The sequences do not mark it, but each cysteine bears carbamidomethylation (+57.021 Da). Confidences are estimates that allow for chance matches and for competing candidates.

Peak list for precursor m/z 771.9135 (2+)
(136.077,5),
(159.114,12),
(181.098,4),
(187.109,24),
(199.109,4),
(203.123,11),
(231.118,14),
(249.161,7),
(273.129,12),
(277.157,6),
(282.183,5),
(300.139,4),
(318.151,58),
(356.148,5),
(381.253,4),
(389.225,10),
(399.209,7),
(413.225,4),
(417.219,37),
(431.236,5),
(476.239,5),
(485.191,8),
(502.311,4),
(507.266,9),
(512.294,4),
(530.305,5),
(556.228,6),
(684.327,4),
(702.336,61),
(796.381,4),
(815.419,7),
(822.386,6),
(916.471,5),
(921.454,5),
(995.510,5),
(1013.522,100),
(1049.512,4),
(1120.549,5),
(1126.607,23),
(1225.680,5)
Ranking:
1. SVMVLPTIPEEEAK (prob. 99%)
Modified residues: none | Molecular formula: C68H115N15O23S | Calculated mass: 1541.8011 Da | Precursor error: +7.4 ppm | Matched intensity: 86% | Taxon: Homo sapiens | Measured neutral mass: 1541.812 Da | Order not fixed by the main ion series: S1-V2, P9-E10, E11-K14
Fragment matches:
- a2, 159.114
- int PT-H2O, 181.098
- b2, 187.109
- int PT, 199.109
- int VM-CO, 203.123
- int VM, 231.118
- b3-H2O, 300.139
- b3, 318.151
- int PEE, 356.148
- a4, 389.225
- b4-H2O, 399.209
- b4, 417.219
- y4, 476.239
- int PEEE, 485.191
- a5, 502.311
- y9(2+), 507.266
- b5-H2O, 512.294
- b5, 530.305
- int PEEEA, 556.228
- y6-H2O, 684.327
- y6, 702.336
- y7, 815.419
- y8, 916.471
- y9-H2O, 995.510
- y9, 1013.522
- y10, 1126.607
- y11, 1225.680

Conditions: The specimen is from Homo sapiens. The spectra were recorded with HCD fragmentation.